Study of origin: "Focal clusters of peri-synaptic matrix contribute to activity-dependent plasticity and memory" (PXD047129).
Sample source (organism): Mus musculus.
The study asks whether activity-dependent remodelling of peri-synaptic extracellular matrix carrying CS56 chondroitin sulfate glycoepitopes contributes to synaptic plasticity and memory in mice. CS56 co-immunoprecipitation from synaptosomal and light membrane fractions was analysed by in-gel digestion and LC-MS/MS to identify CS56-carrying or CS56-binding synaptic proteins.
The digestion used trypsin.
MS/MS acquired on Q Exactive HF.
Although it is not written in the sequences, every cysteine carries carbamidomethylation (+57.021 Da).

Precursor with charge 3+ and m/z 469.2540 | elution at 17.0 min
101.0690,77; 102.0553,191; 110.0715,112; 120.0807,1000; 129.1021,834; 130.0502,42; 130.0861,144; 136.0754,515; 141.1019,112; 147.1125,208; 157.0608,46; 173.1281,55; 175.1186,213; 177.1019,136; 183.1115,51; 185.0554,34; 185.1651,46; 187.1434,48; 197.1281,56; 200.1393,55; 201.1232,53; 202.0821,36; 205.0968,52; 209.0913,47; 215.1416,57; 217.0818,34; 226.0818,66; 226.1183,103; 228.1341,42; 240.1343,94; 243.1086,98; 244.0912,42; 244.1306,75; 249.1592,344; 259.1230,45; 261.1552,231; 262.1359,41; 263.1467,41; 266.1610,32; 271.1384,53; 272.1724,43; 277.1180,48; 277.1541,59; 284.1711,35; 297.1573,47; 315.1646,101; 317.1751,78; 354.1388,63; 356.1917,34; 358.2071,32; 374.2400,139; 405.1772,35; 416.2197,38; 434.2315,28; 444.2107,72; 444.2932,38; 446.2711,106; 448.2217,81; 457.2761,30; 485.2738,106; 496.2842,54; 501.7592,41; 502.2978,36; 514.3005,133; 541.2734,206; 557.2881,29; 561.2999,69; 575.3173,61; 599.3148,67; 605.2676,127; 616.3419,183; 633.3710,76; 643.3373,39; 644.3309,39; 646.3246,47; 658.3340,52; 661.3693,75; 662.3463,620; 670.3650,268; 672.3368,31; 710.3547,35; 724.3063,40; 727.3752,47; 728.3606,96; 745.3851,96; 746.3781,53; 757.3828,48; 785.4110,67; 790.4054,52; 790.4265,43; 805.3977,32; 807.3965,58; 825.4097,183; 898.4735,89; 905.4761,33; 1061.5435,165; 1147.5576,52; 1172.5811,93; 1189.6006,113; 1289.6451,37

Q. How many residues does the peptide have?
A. A total of 13 residues.

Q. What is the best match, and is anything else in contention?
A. AKGTVGFENQINK (prob. 99%)

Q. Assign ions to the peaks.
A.
imm E 102.06
b3-H2O(2+) 120.08
y1-H2O 129.10
y1-NH3 130.09
y1 147.11
b2-NH3 183.11
b2 200.14
b3-NH3 240.13
y2-NH3 244.13
y2 261.16
internal-GTVG 315.16
internal-NQI 356.19
b4 358.21
y3 374.24
b9-NH3(2+) 444.21
b5 457.28
y4-NH3 485.27
b6-H2O 496.28
y4 502.30
b6 514.30
y5-NH3 599.31
y5 616.34
a7 633.37
b7 661.37
y6-H2O 727.38
y6-NH3 728.36
y6 745.39
b8 790.41
Apparently also in the isolation window: LYSESLAR (2+), giving y1 175.12, b2 277.15, y4 446.27, y5 575.32, y6 662.35, y7 825.41